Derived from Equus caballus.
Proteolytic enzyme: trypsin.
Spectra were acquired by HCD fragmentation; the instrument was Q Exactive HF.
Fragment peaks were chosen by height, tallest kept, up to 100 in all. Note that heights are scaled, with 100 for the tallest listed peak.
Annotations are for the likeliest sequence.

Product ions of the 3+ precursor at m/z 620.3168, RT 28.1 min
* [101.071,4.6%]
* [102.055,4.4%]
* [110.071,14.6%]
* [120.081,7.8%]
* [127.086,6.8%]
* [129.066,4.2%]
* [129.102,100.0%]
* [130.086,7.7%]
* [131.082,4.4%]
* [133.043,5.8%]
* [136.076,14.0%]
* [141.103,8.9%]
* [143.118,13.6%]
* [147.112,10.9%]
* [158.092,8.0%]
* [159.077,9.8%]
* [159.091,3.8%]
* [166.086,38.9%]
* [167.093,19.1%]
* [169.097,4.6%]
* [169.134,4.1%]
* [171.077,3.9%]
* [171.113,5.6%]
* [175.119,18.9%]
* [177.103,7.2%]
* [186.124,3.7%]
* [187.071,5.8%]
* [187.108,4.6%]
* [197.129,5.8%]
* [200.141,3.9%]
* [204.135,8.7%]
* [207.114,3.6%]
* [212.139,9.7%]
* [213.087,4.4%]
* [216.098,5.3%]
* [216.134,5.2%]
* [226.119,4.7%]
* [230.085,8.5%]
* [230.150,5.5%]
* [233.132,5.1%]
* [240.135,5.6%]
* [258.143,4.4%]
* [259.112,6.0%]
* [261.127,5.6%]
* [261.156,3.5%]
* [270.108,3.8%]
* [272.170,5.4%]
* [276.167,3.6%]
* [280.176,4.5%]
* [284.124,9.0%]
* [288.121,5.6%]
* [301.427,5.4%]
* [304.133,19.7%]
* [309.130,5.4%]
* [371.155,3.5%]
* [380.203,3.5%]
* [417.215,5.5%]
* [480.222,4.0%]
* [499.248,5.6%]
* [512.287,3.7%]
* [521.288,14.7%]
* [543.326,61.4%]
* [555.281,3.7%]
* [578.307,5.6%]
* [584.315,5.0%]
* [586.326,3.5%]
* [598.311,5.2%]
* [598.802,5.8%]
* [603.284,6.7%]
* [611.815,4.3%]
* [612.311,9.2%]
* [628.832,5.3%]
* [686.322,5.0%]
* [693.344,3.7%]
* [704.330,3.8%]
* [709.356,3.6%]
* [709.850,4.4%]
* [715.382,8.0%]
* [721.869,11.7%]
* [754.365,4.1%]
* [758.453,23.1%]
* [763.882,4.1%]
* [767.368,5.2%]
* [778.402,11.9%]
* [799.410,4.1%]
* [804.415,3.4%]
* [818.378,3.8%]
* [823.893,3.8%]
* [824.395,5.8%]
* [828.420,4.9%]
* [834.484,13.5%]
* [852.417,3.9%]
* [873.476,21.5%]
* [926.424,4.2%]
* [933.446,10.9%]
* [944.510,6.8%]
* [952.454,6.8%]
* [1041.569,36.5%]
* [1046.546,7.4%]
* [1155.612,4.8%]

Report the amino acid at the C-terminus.
Residue: arginine (R).

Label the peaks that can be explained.
y(1) 175.119, y(5) 543.326, y(5)²⁺ 272.170, y(7) 758.453, y(8) 873.476, y(9) 944.510, y(10) 1041.569, y(10)²⁺ 521.288, y(11) 1155.612, y(11)²⁺ 578.307, y(12)²⁺ 628.832, y(13)²⁺ 693.344, y(14)²⁺ 721.869, y(15)²⁺ 778.402, b(2) 304.133, b(3) 417.215, b(5) 603.284, b(6) 704.330, b(7) 818.378, y(1)-NH3 158.092, y(3)-H2O²⁺ 186.124, y(10)-H2O²⁺ 512.287, b(2)-CH4SO 240.135, b(6)-H2O 686.322, a(1) 129.102, internal GT-CO 131.082, internal PA-CO 141.103, internal LG-CO 143.118, internal GT 159.077, internal PA 169.097, internal LG 171.113, internal GE 187.071, internal TN 216.098, internal SK 216.134, internal M[Oxidation]L-CO 233.132, internal M[Oxidation]L 261.127, internal GET-H2O 270.108, internal PAD 284.124, internal GET 288.121, internal PADS 371.155, internal PADSK 499.248, imm E 102.055

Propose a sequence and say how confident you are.
[Carbamidomethyl]-VM[Oxidation]LGETNPADSKPGTIR, 0.85

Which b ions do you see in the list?
b2, b3, b5, b6 and b7.

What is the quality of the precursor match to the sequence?
m/z calculated: 620.3158. Resulting error: +1.7 ppm.